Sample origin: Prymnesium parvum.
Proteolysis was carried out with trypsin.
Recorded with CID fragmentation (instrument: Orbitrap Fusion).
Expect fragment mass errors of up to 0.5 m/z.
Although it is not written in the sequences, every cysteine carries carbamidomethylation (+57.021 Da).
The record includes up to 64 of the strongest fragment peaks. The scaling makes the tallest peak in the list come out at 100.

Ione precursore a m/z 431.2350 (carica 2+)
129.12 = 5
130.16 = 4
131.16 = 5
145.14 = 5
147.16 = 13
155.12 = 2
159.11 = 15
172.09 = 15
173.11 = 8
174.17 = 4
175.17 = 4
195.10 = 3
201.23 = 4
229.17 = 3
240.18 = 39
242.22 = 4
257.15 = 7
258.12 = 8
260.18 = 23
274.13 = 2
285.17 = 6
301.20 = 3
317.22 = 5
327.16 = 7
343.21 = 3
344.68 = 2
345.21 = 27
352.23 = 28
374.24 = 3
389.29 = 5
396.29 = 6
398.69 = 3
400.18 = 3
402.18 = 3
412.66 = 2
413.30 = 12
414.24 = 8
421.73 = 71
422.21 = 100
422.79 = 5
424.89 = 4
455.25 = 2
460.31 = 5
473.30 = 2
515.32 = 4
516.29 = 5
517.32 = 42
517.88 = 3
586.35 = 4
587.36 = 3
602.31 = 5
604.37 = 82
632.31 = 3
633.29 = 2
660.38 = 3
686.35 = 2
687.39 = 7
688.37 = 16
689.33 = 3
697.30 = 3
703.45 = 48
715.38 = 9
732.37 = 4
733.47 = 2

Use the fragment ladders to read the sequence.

Precursor neutral mass is 860.455 Da (m/z 431.2350, charge state 2+).

y series read C-terminus first; origin at water plus a proton (19.018):
y1 147.16: +128.14 = K/Q
y2 260.18: +113.02 = L/I
y3 389.29: +129.11 = E
y4 460.31: +71.02 = A
y5 517.32: +57.01 = G
y6 604.37: +87.05 = S
y7 703.45: +99.08 = V
From the last y ion to the intact peptide (MH+): 158.01 = a gap that could be A + S, or G + T

From the N-terminus, the b series, with one proton (1.007) as its origin:
b2 159.11: +158.10 = a gap that could be A + S, or G + T
b3 258.12: +99.01 = V
b4 345.21: +87.09 = S
b5 402.18: +56.97 = G
b6 473.30: +71.12 = A
b7 602.31: +129.01 = E
b8 715.38: +113.07 = L/I
From: last b ion; to: whole peptide (MH+ - H2O); difference: 128.07 = K/Q

Together the steps give [158.10 Da]VSGAEL(K/Q), with each open stretch written as its mass. I and L are not distinguished.

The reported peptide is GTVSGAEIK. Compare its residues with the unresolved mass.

158.10 = GT (calculated 158.069)
Its calculated mass is 860.460 Da, and the precursor gives 860.455.

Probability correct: 0.99
Assignments:
mz,ion
129.12,y1-18
131.16,a2
147.16,y1
159.11,b2
240.18,b3-18
242.22,y2-18
258.12,b3
260.18,y2
317.22,a4
327.16,b4-18
345.21,b4
352.23,y7(2+)
374.24,a5
389.29,y3
402.18,b5
422.21,prec-18(2+)
455.25,b6-18
460.31,y4
473.30,b6
517.32,y5
586.35,y6-18
602.31,b7
604.37,y6
686.35,y7-17
697.30,b8-18
703.45,y7
715.38,b8